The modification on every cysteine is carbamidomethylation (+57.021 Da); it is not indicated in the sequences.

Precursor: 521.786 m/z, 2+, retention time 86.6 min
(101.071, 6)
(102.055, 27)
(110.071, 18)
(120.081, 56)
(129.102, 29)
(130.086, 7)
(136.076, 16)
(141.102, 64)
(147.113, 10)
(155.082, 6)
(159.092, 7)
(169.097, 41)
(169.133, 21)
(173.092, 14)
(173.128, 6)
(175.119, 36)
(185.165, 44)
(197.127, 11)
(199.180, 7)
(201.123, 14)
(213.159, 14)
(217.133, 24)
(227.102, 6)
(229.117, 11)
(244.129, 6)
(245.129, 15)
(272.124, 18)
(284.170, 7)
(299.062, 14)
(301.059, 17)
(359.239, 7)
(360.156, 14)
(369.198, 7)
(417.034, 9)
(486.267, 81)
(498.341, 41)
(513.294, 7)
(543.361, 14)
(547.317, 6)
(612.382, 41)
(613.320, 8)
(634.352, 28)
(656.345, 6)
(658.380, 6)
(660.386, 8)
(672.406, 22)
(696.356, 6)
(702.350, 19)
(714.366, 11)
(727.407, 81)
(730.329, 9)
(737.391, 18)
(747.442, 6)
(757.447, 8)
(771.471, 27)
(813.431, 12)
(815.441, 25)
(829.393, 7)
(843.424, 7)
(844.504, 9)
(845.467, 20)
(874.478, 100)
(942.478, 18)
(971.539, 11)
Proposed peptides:
- APFDNPLIR (almost certain)
Theoretical neutral mass: 1041.5607 Da
Share of listed intensity explained: 48%
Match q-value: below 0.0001
Measured neutral mass: 1041.557 Da
Stretches of unproven order: P6-I8
Ions assigned: imm F at 120.08 | a(2) at 141.10 | b(2) at 169.10 | y(1) at 175.12 | int(PF-CO) at 217.13 | int(PF) at 245.13 | int(PFD) at 360.16 | y(8)²⁺ at 486.27 | y(4) at 498.34 | y(5) at 612.38 | y(6) at 727.41 | y(7) at 874.48 | y(8) at 971.54
Probable co-eluting peptide: DGVVEIAAIR (2+), giving b(3) at 272.12 | y(3) at 359.24 | y(5) at 543.36 | b(6) at 613.32 | y(6) at 672.41 | y(7) at 771.47

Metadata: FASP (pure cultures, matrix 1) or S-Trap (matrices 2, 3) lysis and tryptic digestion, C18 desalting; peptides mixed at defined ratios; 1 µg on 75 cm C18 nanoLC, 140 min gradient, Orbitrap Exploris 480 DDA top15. The digestion used trypsin. How were the spectra acquired? On Orbitrap Exploris 480, using HCD.